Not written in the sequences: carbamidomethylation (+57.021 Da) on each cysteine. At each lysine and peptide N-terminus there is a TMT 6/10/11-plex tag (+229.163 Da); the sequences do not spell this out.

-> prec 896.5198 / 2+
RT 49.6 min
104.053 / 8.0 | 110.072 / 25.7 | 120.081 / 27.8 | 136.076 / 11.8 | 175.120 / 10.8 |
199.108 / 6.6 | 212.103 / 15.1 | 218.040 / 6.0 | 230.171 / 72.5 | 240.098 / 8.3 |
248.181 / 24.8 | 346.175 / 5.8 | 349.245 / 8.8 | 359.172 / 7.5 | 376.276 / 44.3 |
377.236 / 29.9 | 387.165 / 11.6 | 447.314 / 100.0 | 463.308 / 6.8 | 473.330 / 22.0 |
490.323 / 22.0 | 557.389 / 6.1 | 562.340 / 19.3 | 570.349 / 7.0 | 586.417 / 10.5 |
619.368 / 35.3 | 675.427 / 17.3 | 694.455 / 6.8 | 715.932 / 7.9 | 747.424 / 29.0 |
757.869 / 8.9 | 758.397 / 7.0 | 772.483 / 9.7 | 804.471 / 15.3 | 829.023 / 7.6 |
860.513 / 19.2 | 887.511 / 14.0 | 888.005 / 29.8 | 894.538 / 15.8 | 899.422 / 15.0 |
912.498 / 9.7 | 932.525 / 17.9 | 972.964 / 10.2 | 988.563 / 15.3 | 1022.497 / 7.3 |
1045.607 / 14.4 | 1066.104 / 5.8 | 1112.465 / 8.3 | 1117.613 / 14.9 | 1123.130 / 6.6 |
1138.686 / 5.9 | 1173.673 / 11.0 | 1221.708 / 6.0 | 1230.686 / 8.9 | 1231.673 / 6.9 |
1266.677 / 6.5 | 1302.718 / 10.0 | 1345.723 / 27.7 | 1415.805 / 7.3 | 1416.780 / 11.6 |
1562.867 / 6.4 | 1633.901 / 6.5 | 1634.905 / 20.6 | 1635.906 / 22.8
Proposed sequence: FLEQLQELDAK (99%)
Theoretical neutral mass: 1791.0184 Da; Share of listed intensity explained: 61%; Bonds covered: 10 of 10; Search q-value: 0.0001; From protein: Vacuolar protein sorting-associated protein 52 homolog (Vps52, O55166); Residues: 195-205; Organism: Rattus norvegicus; Precursor neutral mass: 1791.025 Da
Interpreted peaks:
104.053 / 8.0 (?) | 110.072 / 25.7 (?) | 120.081 / 27.8 (Imm-F) | 136.076 / 11.8 (?) | 175.120 / 10.8 (?) |
199.108 / 6.6 (?) | 212.103 / 15.1 (?) | 218.040 / 6.0 (?) | 230.171 / 72.5 (tag ion) | 240.098 / 8.3 (?) |
248.181 / 24.8 (?) | 346.175 / 5.8 (?) | 349.245 / 8.8 (a(1)) | 359.172 / 7.5 (?) | 376.276 / 44.3 (y(1)) |
377.236 / 29.9 (b(1)) | 387.165 / 11.6 (?) | 447.314 / 100.0 (y(2)) | 463.308 / 6.8 (?) | 473.330 / 22.0 (?) |
490.323 / 22.0 (b(2)) | 557.389 / 6.1 (?) | 562.340 / 19.3 (y(3)) | 570.349 / 7.0 (?) | 586.417 / 10.5 (?) |
619.368 / 35.3 (b(3)) | 675.427 / 17.3 (y(4)) | 694.455 / 6.8 (?) | 715.932 / 7.9 (?) | 747.424 / 29.0 (b(4)) |
757.869 / 8.9 (?) | 758.397 / 7.0 (?) | 772.483 / 9.7 (?) | 804.471 / 15.3 (y(5)) | 829.023 / 7.6 (?) |
860.513 / 19.2 (b(5)) | 887.511 / 14.0 (precursor-H2O²⁺) | 888.005 / 29.8 (precursor-NH3²⁺) | 894.538 / 15.8 (?) | 899.422 / 15.0 (?) |
912.498 / 9.7 (?) | 932.525 / 17.9 (y(6)) | 972.964 / 10.2 (?) | 988.563 / 15.3 (b(6)) | 1022.497 / 7.3 (?) |
1045.607 / 14.4 (y(7)) | 1066.104 / 5.8 (?) | 1112.465 / 8.3 (?) | 1117.613 / 14.9 (b(7)) | 1123.130 / 6.6 (?) |
1138.686 / 5.9 (?) | 1173.673 / 11.0 (y(8)) | 1221.708 / 6.0 (?) | 1230.686 / 8.9 (b(8)) | 1231.673 / 6.9 (?) |
1266.677 / 6.5 (?) | 1302.718 / 10.0 (y(9)) | 1345.723 / 27.7 (b(9)) | 1415.805 / 7.3 (y(10)) | 1416.780 / 11.6 (b(10)) |
1562.867 / 6.4 (?) | 1633.901 / 6.5 (?) | 1634.905 / 20.6 (?) | 1635.906 / 22.8 (?)

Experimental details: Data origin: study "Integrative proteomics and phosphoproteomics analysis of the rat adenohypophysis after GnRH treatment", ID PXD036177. This sample is of Rattus norvegicus origin. Proteins were proteolysed with trypsin. Setup: Q Exactive HF, HCD.